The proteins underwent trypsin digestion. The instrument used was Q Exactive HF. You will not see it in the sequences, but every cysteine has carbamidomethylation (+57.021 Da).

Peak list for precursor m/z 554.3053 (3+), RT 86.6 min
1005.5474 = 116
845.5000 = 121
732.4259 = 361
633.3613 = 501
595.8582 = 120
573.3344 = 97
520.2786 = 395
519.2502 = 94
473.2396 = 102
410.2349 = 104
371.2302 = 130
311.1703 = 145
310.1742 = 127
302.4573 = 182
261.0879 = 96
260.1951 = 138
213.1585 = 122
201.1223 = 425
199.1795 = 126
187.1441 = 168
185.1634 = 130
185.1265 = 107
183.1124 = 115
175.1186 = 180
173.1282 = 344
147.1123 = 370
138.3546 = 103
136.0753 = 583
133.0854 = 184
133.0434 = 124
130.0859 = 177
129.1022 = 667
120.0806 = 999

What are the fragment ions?
y1 at 147.1123; y2 at 260.1951; y4 at 520.2786; y5 at 633.3613; y6 at 732.4259; y7 at 845.5000; y8 at 1005.5474; y1-H2O at 129.1022; y1-NH3 at 130.0859; y3-H2O at 371.2302; b4-H2O at 311.1703; b5-H2O at 410.2349; internal-VIME at 473.2396; imm. C(cam) at 133.0434

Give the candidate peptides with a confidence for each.
AGVTVVECLVIMELK
Certainty: very strong

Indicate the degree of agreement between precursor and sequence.
A theoretical m/z of 554.3053 puts the error at +0.1 ppm.

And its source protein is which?
Adenine phosphoribosyltransferase (100118164, A0A7M7HAH9), residues 144 to 158.